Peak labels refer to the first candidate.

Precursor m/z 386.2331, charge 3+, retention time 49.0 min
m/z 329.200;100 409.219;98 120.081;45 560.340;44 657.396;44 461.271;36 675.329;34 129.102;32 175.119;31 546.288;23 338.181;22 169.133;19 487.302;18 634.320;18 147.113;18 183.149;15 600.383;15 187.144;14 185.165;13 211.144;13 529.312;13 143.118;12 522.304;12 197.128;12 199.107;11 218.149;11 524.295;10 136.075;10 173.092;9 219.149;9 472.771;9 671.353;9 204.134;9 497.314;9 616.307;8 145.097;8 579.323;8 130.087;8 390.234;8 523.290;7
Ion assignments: y1 at 147.113 | y2 at 218.149 | y9^2 at 472.771 | y10^2 at 529.312 | y1-18 at 129.102 | y1-17 at 130.087 | y10-64^2 at 497.314 | b9-18^2 at 461.271 | a2 at 185.165
Best hit: VLRPAM[+15.9949]VGVAK
Estimated confidence: 90%
Alternative assignments: none in contention
Formula: C51H93N15O13S
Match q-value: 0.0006
Order not fixed by the main ion series: R3-V9
Probably co-isolated: FKAETGIAYR (3+), giving y1 at 175.119 | y2 at 338.181 | y3 at 409.219 | y4 at 522.304 | y5 at 579.323 | b6 at 634.320

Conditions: Protein cleavage by trypsin. Fragment spectra were generated by HCD and measured on Orbitrap Exploris 480.